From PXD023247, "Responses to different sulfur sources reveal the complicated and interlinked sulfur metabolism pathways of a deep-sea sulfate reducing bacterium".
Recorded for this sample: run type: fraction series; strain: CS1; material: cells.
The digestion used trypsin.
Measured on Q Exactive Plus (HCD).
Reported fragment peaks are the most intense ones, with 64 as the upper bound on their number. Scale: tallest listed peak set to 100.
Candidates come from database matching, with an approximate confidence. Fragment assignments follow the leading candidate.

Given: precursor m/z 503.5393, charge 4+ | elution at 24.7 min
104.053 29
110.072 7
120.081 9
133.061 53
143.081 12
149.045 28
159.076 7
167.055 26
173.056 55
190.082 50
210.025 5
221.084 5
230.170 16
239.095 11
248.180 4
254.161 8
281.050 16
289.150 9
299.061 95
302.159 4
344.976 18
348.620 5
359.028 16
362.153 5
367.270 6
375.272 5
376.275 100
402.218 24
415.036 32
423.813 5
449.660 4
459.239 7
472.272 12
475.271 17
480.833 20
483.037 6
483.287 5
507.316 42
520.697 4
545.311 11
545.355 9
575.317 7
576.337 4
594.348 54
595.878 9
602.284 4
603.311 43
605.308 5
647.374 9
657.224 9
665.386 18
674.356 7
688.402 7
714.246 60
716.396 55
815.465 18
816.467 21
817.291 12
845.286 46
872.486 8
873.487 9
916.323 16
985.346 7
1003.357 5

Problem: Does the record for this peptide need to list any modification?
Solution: Yes, list a TMT 6/10/11-plex tag on the N-terminus, oxidation on M5, a TMT 6/10/11-plex tag on K10 and a TMT 6/10/11-plex tag on K11.

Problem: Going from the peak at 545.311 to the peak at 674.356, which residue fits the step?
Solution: The spacing of 129.045 matches glutamate (E), whose residue mass is 129.043.

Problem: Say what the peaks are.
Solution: immonium M = 104.05; intact tag = 230.17; y2^2 = 367.27; y1 = 376.28; y3^2 = 423.81; y4^2 = 480.83; b3 = 545.31; y5^2 = 545.36; y6^2 = 595.88; b4 = 674.36

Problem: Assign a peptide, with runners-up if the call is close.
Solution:
  [+229.1629]-SIDEM[+15.9949]TENLK[+229.1629]K[+229.1629] - 99%

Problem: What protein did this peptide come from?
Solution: Uncharacterized protein (E8L03_09015, A0ABX6NEM5), residues 130 to 140; the same sequence is also encoded elsewhere (other genes: 1).

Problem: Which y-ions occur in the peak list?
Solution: y1, y2, y3, y4, y5 and y6.